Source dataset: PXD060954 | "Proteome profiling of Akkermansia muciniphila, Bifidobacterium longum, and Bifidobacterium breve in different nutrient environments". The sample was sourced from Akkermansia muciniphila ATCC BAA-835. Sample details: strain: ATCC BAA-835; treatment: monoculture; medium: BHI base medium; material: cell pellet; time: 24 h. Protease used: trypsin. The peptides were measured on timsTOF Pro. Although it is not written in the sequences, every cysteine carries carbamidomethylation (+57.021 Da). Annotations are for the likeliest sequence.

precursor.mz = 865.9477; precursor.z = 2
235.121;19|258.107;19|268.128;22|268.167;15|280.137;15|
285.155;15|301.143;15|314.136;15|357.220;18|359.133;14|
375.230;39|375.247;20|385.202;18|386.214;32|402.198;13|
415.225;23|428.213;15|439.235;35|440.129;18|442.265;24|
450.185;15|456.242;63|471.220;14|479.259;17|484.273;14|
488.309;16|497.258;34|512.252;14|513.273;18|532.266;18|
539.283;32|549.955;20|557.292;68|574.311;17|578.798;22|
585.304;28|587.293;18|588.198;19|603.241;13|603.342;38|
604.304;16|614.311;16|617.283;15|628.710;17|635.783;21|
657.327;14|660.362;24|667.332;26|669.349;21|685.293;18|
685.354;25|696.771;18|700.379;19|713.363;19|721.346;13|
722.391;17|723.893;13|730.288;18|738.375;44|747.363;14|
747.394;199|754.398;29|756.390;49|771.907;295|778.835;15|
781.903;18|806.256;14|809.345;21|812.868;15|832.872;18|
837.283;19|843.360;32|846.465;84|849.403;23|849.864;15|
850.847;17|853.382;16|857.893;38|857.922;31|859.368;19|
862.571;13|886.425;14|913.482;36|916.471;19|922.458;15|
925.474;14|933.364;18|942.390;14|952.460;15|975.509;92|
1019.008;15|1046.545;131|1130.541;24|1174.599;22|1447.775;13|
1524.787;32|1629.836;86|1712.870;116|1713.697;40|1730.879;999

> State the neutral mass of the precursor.
1729.881 Da = 2 × (m/z − 1.00728).

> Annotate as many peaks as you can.
y3 +SLR (375.230); y4 +I (488.309); y5 +D (603.342); y6 +G (660.362); y7 +S (747.394); y8 +V (846.465); y9 +E (975.509); y10 +A (1046.545); y11 +Q (1174.599); y15(2+) (771.907); y16 +S (1629.836); b4 (385.202); b5 +A (456.242); b6 +T (557.292); b7 +Q (685.354); b8 +A (756.390); y3-H2O (357.220); y8-NH3(2+) (415.225); y9-H2O(2+) (479.259); y11-H2O(2+) (578.798); y15-H2O (1524.787); b3-H2O (268.128); b6-H2O (539.283); b7-H2O (667.332); b8-H2O (738.375); parent (1730.879); int. PVA (268.167); int. QAEV (428.213)

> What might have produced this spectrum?
TSPVATQAEVSGDISLR
P(correct): 99%
Alternative assignments: none in contention

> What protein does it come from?
DUF5117 domain-containing protein (Amuc_1343, B2UKP4), residues 22 to 38.